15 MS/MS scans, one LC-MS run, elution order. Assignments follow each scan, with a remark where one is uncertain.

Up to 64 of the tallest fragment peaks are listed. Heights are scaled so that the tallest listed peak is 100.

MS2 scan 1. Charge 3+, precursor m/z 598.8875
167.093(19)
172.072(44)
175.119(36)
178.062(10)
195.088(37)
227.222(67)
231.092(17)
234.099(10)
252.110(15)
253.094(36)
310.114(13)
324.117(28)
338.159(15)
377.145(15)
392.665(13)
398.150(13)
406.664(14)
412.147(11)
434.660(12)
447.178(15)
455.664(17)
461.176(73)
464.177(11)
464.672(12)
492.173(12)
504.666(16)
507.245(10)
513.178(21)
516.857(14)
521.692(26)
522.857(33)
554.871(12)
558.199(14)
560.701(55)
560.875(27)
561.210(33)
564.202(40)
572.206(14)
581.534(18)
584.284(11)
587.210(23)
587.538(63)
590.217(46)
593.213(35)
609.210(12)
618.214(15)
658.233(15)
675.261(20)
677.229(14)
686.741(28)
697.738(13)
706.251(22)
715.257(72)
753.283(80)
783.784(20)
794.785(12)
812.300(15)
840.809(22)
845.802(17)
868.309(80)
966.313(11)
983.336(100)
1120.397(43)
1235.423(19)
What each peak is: 167.093 = GH-CO internal, 172.072 = b2, 175.119 = y1, 195.088 = GH internal, 231.092 = y3^2, 252.110 = GGH internal, 253.094 = HD internal, 310.114 = GHD internal, 324.117 = y2, 377.145 = y5^2, 398.150 = b8-NH3^2, 406.664 = b8^2, 434.660 = y6^2, 447.178 = HGHD internal, 455.664 = b9-NH3^2, 461.176 = y3, 464.177 = b9^2, 492.173 = y7^2, 513.178 = b10-NH3^2, 521.692 = b10^2, 522.857 = y12^3, 560.701 = y8^2, 560.875 = y14^3, 561.210 = y14^3 M+1, 572.206 = y4-H2O, 590.217 = y4, 593.213 = p-NH3^3, 609.210 = y9-H2O^2, 618.214 = y9^2, 658.233 = b7-NH3, 675.261 = b7, 686.741 = y10^2, 706.251 = y11-H2O^2, 715.257 = y11^2, 753.283 = y5, 783.784 = y12^2, 812.300 = y13^2, 840.809 = y14^2, 868.309 = y6, 966.313 = y7-NH3, 983.336 = y7, 1120.397 = y8, 1235.423 = y9
Assignment: NGGHGHDHDDYEHC[+45.9877]R
Reliability: 90%

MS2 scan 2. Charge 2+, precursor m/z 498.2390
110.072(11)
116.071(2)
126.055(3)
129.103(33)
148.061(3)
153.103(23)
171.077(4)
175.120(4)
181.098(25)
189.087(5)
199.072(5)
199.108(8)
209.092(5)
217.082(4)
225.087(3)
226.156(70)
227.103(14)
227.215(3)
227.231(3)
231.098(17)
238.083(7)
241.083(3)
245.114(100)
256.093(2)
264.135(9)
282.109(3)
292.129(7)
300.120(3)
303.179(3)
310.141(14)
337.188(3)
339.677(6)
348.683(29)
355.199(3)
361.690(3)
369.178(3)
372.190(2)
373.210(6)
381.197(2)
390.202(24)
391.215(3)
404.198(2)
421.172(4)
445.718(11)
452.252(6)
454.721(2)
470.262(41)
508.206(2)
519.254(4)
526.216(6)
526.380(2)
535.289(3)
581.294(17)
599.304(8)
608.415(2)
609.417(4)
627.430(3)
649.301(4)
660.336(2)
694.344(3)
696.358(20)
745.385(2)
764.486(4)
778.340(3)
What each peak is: 148.061 = y1, 153.103 = T(-h2o)P-CO internal, 181.098 = T(-h2o)P internal, 189.087 = a2, 199.072 = b2-H2O, 217.082 = b2, 226.156 = PK internal, 227.103 = y2-H2O, 245.114 = y2, 282.109 = b3-H2O, 292.129 = ET(-h2o)P-H2O internal, 300.120 = b3, 310.141 = ET(-h2o)P internal, 339.677 = y6-H2O^2, 348.683 = y6^2, 355.199 = y3-H2O, 373.210 = y3, 381.197 = y7-H2O^2, 390.202 = y7^2, 445.718 = y8-H2O^2, 452.252 = y4-H2O, 454.721 = y8^2, 470.262 = y4, 508.206 = b5-H2O, 526.216 = b5, 581.294 = y5-H2O, 599.304 = y5, 696.358 = y6
Assignment: SET(-h2o)PEPKPE
Reliability: 90%

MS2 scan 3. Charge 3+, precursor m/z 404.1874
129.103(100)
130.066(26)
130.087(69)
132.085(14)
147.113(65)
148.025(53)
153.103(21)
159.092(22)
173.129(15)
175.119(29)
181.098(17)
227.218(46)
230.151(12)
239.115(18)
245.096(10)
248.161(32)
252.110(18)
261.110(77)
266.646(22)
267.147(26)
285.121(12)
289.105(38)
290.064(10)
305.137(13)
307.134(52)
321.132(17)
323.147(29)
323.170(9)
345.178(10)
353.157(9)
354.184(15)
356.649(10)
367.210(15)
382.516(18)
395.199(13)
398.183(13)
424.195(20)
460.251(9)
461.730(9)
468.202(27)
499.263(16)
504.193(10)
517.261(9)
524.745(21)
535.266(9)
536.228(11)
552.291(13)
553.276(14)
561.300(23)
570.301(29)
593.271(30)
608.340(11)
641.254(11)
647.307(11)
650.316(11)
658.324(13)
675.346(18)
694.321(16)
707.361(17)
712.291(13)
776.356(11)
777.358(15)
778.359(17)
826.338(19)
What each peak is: 129.103 = y1-H2O, 130.087 = y1-NH3, 147.113 = y1, 230.151 = y2-H2O, 248.161 = y2, 261.110 = a2, 289.105 = b2, 321.132 = b5^2, 323.147 = HAN internal, 345.178 = y6-H2O^2, 353.157 = NTH internal, 354.184 = y6^2, 356.649 = b6^2, 367.210 = y3-H2O, 398.183 = p-H2O^3, 424.195 = NTHA internal, 461.730 = y8^2, 499.263 = y4, 504.193 = b4, 536.228 = y9^2, 552.291 = y5-H2O, 553.276 = y5-NH3, 570.301 = y5, 641.254 = b5, 707.361 = y6, 712.291 = b6, 826.338 = b7
Assignment: [+26.0157]-LC[+45.9877]NTHANHTK
Reliability: 40%

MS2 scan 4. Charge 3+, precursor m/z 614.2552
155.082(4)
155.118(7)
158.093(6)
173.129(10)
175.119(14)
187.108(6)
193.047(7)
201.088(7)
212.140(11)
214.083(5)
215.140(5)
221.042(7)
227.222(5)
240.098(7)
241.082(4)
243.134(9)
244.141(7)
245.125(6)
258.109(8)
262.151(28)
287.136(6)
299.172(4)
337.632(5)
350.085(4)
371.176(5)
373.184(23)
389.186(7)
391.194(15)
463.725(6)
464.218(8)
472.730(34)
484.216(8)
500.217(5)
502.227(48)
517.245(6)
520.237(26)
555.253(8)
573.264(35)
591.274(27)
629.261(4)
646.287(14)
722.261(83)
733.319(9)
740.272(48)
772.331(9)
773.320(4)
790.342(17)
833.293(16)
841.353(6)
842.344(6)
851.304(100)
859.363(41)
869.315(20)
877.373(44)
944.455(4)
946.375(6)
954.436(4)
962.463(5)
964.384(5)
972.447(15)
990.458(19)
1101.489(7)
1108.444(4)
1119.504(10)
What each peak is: none made
Assignment: none found

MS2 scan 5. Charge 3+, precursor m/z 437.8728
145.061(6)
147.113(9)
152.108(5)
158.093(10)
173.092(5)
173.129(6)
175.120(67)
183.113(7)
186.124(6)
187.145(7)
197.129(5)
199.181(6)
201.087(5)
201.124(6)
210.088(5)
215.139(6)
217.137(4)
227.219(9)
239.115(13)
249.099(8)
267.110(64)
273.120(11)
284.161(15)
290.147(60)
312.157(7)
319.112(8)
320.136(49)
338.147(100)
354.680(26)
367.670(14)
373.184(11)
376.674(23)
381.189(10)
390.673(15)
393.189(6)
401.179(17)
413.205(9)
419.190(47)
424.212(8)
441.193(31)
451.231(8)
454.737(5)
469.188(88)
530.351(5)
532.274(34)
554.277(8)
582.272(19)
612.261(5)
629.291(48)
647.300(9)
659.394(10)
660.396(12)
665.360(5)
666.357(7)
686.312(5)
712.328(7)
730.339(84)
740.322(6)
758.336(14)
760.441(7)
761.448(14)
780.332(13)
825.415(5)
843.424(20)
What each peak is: 158.093 = y1-NH3, 173.092 = EA-CO internal, 175.120 = y1, 187.145 = IT-CO internal, 197.129 = IT-H2O internal, 201.087 = EA internal, 215.139 = IT internal, 239.115 = a2, 249.099 = b2-H2O, 267.110 = b2, 273.120 = y2-NH3, 290.147 = y2, 312.157 = ITD(-h2o) internal, 320.136 = b3-H2O, 338.147 = b3, 390.673 = b7^2, 401.179 = y3-H2O, 419.190 = y3, 441.193 = a4, 469.188 = b4, 532.274 = y4, 554.277 = a5, 582.272 = b5, 612.261 = y5-NH3, 629.291 = y5, 712.328 = y6-H2O, 730.339 = y6, 780.332 = b7, 825.415 = y7-H2O, 843.424 = y7
Assignment: HEAMITD(-h2o)LEDR
Reliability: 80%
Lower-ranked matches: HEAMIT(-h2o)DLEDR (10%)

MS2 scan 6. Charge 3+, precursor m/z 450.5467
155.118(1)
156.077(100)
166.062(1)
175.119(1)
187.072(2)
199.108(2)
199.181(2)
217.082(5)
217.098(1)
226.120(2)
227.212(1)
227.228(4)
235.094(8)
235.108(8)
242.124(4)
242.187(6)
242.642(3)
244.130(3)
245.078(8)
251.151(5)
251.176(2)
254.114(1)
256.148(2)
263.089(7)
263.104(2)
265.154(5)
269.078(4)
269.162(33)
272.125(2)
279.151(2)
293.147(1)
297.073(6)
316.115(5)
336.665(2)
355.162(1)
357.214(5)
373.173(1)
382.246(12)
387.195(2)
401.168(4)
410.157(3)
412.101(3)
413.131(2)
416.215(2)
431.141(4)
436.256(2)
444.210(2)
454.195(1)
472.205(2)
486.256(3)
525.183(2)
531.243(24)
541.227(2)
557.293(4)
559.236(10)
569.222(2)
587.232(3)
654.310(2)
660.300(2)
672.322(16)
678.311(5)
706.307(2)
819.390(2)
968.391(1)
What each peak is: 156.077 = y1, 187.072 = AD internal, 217.082 = DE-CO internal, 235.094 = C[+45.9877]I-CO internal, 235.108 = DF-CO internal, 242.187 = b2, 244.130 = KD internal, 245.078 = DE internal, 251.151 = y2-H2O, 263.089 = C[+45.9877]I internal, 263.104 = DF internal, 269.078 = FC[+45.9877]-CO internal, 269.162 = y2, 279.151 = b5^2, 297.073 = FC[+45.9877] internal, 316.115 = DEA internal, 336.665 = b6^2, 355.162 = KDE-H2O internal, 357.214 = b3, 373.173 = KDE internal, 382.246 = y3, 410.157 = FC[+45.9877]I internal, 412.101 = DFC[+45.9877] internal, 431.141 = DEAD internal, 444.210 = KDEA internal, 486.256 = b4, 525.183 = DFC[+45.9877]I internal, 531.243 = y4, 557.293 = b5, 654.310 = b6-H2O, 672.322 = b6, 678.311 = y5, 819.390 = b7, 968.391 = b8
Assignment: LKDEADFC[+45.9877]IIH
Reliability: 90%

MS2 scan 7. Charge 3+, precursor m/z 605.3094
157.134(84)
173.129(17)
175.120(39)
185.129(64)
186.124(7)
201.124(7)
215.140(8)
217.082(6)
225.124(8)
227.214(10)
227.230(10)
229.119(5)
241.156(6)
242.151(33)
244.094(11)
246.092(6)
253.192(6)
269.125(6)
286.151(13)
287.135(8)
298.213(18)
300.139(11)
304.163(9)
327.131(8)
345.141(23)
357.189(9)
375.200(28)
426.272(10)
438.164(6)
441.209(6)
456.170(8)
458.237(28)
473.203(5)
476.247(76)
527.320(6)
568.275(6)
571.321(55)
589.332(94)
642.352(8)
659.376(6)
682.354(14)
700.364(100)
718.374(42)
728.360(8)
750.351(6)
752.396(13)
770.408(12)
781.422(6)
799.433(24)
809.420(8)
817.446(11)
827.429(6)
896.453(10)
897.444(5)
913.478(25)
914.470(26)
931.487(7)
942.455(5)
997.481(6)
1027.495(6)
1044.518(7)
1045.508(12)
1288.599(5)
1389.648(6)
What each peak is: none made
Assignment: not identified

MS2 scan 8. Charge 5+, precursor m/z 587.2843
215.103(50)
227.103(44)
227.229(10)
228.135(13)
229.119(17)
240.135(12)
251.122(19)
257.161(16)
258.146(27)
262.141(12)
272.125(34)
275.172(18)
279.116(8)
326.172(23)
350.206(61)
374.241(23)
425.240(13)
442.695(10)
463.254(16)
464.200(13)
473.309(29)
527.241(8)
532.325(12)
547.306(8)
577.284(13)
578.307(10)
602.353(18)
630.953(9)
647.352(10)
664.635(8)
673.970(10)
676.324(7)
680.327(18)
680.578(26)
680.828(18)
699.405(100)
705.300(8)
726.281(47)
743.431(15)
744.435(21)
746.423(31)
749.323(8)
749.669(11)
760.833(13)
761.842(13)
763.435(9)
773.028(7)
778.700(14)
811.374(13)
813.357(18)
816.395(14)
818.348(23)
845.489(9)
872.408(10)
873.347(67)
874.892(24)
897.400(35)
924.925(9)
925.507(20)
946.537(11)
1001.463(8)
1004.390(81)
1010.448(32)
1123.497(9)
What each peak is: 215.103 = b2, 257.161 = y2-H2O, 258.146 = y2-NH3, 272.125 = b3, 275.172 = y2, 326.172 = PEV internal, 350.206 = y6^2, 374.241 = y3, 425.240 = PEVV internal, 463.254 = y8^2, 473.309 = y4, 602.353 = y5, 699.405 = y6, 778.700 = y20^3, 816.395 = y21^3, 872.408 = y15^2, 925.507 = y8
Assignment: DVGDVLDAFKEPEEEKPAPEPEVVQK, carrying a potassium ion in place of a proton (+37.956 Da) at an undetermined site
Reliability: 40%

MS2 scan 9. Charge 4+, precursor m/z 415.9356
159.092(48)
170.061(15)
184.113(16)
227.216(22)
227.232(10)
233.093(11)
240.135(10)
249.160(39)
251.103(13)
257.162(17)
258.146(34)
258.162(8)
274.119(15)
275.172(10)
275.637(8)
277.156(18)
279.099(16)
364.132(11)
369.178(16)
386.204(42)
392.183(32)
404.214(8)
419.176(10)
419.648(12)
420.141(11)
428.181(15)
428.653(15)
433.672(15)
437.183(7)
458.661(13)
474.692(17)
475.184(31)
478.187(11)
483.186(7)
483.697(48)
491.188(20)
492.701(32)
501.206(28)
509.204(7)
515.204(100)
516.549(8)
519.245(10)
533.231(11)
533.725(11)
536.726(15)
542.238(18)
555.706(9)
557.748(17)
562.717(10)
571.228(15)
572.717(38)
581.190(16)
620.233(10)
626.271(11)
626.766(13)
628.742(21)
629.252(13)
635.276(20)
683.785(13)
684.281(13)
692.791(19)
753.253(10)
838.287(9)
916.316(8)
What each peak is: 159.092 = imm. W, 249.160 = a2, 257.162 = y2-H2O, 258.146 = y2-NH3, 275.172 = y2, 277.156 = b2, 386.204 = y3-H2O, 392.183 = b3, 404.214 = y3, 483.697 = y8-H2O^2, 492.701 = y8^2, 519.245 = y4, 533.231 = y9-H2O^2, 533.725 = y9-NH3^2, 542.238 = y9^2, 626.271 = y10-H2O^2, 626.766 = y10-NH3^2, 635.276 = y10^2, 683.785 = y11-H2O^2, 684.281 = y11-NH3^2, 692.791 = y11^2
Assignment: IYDWVEANLDEQK plus a calcium ion in place of two protons (+37.947 Da), site not determined
Reliability: 90%

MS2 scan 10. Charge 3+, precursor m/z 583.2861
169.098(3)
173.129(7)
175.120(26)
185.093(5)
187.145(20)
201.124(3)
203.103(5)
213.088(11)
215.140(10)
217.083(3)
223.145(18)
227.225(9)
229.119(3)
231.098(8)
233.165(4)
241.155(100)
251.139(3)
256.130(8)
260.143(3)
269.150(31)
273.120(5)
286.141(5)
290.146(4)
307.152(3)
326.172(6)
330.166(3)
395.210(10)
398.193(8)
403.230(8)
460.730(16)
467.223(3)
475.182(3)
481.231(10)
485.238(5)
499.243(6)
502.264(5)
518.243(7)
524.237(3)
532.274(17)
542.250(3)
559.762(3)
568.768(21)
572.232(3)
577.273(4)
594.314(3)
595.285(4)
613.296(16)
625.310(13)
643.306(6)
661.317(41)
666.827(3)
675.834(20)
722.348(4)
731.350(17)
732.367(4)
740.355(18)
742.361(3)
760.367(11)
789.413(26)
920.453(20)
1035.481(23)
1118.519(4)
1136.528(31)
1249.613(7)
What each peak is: 175.120 = y1, 187.145 = TL-CO internal, 201.124 = LD-CO internal, 203.103 = ET-CO internal, 213.088 = ET-H2O internal, 215.140 = TL internal, 217.083 = TD internal, 229.119 = LD internal, 231.098 = ET internal, 241.155 = a2, 251.139 = b2-H2O, 260.143 = MK internal, 269.150 = b2, 273.120 = y2-NH3, 290.146 = y2, 330.166 = LTD internal, 395.210 = y6^2, 398.193 = b3, 403.230 = y3, 460.730 = y7^2, 481.231 = b4-H2O, 499.243 = b4, 518.243 = y8^2, 532.274 = y4, 559.762 = y9-H2O^2, 568.768 = y9^2, 594.314 = b5-H2O, 625.310 = y10^2, 643.306 = y5-H2O, 661.317 = y5, 666.827 = y11-H2O^2, 675.834 = y11^2, 731.350 = y12-H2O^2, 740.355 = y12^2, 789.413 = y6, 920.453 = y7, 1035.481 = y8, 1118.519 = y9-H2O, 1136.528 = y9, 1249.613 = y10
Assignment: (+26)-ELETLTDMKEELDR
Reliability: 85%

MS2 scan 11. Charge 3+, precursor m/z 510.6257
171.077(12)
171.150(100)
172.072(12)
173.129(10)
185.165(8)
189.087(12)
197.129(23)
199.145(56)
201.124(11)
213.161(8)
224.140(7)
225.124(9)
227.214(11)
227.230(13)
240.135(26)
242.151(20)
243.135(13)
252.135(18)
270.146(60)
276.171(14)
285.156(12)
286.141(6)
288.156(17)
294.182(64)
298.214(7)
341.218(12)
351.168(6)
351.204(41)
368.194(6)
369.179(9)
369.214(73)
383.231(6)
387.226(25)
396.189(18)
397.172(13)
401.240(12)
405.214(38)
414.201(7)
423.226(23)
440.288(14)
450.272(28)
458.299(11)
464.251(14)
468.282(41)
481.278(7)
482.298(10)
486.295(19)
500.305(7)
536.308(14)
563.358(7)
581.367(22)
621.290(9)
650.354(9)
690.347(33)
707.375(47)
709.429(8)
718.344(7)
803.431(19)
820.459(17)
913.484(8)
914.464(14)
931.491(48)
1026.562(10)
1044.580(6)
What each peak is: 171.077 = ST-H2O internal, 171.150 = a2, 172.072 = GN internal, 173.129 = TV-CO internal, 185.165 = VL-CO internal, 189.087 = ST internal, 197.129 = LQ(-nh3)-CO internal, 199.145 = b2, 201.124 = TV internal, 213.161 = VL internal, 225.124 = LQ(-nh3) internal, 243.135 = IE internal, 270.146 = VST-H2O internal, 276.171 = y2-H2O, 285.156 = LGN internal, 288.156 = VST internal, 294.182 = y2, 369.214 = b4-H2O, 387.226 = b4, 396.189 = Q(-nh3)LGN internal, 401.240 = STVL internal, 405.214 = y3-H2O, 414.201 = GNIE internal, 423.226 = y3, 458.299 = a5, 468.282 = b5-H2O, 486.295 = b5, 536.308 = y4, 581.367 = b6-H2O, 650.354 = y5, 690.347 = y6-NH3, 707.375 = y6, 803.431 = y7-NH3, 820.459 = y7, 913.484 = y8-H2O, 914.464 = y8-NH3, 931.491 = y8, 1026.562 = y9-H2O, 1044.580 = y9
Assignment: VVSTVLQ(-nh3)LGNIEFK
Reliability: 70%

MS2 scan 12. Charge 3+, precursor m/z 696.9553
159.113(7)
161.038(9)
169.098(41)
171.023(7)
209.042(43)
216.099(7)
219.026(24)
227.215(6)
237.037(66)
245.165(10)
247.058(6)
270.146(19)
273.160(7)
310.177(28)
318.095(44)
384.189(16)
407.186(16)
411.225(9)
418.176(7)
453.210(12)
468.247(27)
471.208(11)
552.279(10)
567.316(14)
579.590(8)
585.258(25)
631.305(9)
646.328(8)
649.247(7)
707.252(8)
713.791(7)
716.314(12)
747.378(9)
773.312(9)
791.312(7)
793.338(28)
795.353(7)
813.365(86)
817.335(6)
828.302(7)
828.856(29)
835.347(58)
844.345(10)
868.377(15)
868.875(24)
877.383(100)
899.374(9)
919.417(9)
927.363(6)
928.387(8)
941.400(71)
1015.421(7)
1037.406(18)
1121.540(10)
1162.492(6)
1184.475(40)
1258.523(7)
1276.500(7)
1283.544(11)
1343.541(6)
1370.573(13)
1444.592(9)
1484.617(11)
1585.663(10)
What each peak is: none made
Assignment: none found

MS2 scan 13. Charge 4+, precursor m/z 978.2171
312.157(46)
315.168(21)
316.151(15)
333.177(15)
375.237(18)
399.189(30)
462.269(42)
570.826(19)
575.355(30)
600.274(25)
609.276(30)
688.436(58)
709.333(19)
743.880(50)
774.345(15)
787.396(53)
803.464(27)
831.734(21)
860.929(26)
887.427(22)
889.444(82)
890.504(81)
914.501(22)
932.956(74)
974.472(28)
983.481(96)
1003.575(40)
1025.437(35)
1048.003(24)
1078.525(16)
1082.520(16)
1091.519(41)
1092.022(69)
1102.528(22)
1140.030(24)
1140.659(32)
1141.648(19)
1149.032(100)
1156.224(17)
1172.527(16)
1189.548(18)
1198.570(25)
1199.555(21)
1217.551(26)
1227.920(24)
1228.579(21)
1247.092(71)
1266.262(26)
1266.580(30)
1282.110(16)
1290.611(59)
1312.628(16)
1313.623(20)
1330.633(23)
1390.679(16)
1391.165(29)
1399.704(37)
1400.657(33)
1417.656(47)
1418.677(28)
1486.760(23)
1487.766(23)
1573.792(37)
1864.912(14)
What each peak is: 312.157 = PVD internal, 316.151 = b3, 375.237 = y3, 399.189 = SPVD internal, 462.269 = y4, 570.826 = y10^2, 575.355 = y5, 600.274 = b11-H2O^2, 609.276 = b11^2, 688.436 = y6, 709.333 = b13^2, 743.880 = y14^2, 787.396 = y15^2, 803.464 = y7, 831.734 = y24^3, 860.929 = y16^2, 889.444 = y17^2, 890.504 = y8, 932.956 = y18^2, 974.472 = y19-H2O^2, 983.481 = y19^2, 1003.575 = y9, 1048.003 = y20^2, 1082.520 = y21-H2O^2, 1091.519 = y21^2, 1092.022 = y21^2 M+1, 1140.030 = y22-H2O^2, 1140.659 = y10, 1149.032 = y22^2, 1156.224 = y33^3, 1189.548 = y23-H2O^2, 1198.570 = y23^2, 1199.555 = b11-H2O, 1217.551 = b11, 1227.920 = y35^3, 1247.092 = y24^2, 1266.262 = y36^3, 1282.110 = y25-NH3^2, 1290.611 = y25^2, 1312.628 = b12-H2O, 1313.623 = b12-NH3, 1330.633 = b12, 1390.679 = y27^2, 1399.704 = y13, 1400.657 = b13-NH3, 1417.656 = b13, 1486.760 = y14, 1487.766 = y14 M+1, 1573.792 = y15, 1864.912 = y18
Assignment: LN(deam)SQSFLDSHSISPVDSETSGFSSGSDHLSDLLSSLR
Reliability: 60%
Lower-ranked matches: LNSQ(deam)SFLDSHSISPVDSETSGFSSGSDHLSDLLSSLR (30%)

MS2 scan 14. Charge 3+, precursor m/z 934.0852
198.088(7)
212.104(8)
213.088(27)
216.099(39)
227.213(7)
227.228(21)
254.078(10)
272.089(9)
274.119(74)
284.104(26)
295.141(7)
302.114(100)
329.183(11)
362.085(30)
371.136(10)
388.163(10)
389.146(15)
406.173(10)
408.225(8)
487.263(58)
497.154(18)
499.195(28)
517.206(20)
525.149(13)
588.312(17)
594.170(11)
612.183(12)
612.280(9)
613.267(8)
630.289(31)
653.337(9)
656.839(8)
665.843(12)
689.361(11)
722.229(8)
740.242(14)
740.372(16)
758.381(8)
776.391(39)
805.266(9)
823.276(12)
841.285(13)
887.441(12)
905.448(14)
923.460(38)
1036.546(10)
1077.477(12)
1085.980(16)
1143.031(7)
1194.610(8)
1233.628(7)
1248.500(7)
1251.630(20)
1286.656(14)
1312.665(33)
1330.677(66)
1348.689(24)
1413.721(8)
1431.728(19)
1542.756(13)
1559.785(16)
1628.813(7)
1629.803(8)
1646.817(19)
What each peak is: none made
Assignment: no peptide assigned

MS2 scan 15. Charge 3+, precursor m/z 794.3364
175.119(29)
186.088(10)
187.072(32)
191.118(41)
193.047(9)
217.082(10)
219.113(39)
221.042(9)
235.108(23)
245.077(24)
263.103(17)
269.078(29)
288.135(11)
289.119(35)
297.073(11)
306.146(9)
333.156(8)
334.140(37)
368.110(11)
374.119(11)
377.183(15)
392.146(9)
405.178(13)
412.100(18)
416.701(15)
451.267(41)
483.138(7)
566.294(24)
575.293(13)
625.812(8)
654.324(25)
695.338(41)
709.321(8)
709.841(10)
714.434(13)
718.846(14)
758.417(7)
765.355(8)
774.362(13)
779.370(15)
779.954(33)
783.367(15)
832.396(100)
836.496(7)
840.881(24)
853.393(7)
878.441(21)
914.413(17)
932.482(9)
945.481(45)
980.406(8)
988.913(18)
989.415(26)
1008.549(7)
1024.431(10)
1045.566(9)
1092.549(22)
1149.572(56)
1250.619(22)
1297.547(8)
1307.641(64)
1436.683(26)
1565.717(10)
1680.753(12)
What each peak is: 175.119 = y1, 187.072 = b2, 191.118 = AF-CO internal, 193.047 = AC[+45.9877]-CO internal, 217.082 = DE-CO internal, 219.113 = AF internal, 221.042 = AC[+45.9877] internal, 235.108 = FD-CO internal, 245.077 = DE internal, 263.103 = FD internal, 269.078 = C[+45.9877]F-CO internal, 297.073 = C[+45.9877]F internal, 306.146 = a3, 334.140 = b3, 368.110 = FAC[+45.9877] internal, 374.119 = DEE internal, 377.183 = a4, 392.146 = FDE internal, 405.178 = b4, 412.100 = C[+45.9877]FD internal, 416.701 = y6^2, 451.267 = y3, 483.138 = AC[+45.9877]FD internal, 566.294 = y4, 575.293 = y9^2, 625.812 = y10^2, 654.324 = y11^2, 695.338 = y5, 709.841 = y12-H2O^2, 718.846 = y12^2, 774.362 = y13-H2O^2, 783.367 = y13^2, 832.396 = y6, 840.881 = y14^2, 914.413 = y15^2, 945.481 = y7, 980.406 = y16-NH3^2, 988.913 = y16^2, 989.415 = y16^2 M+1, 1024.431 = y17^2, 1092.549 = y8, 1149.572 = y9, 1250.619 = y10, 1307.641 = y11, 1436.683 = y12, 1565.717 = y13, 1680.753 = y14
Assignment: N[+0.9840]AFAC[+45.9877]FDEEGTGFIHEDYLR
Reliability: 85%

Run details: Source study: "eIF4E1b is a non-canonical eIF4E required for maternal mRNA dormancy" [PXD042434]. This sample is of Danio rerio origin. Peptides were generated by digestion with trypsin. Tandem mass spectra were obtained by HCD.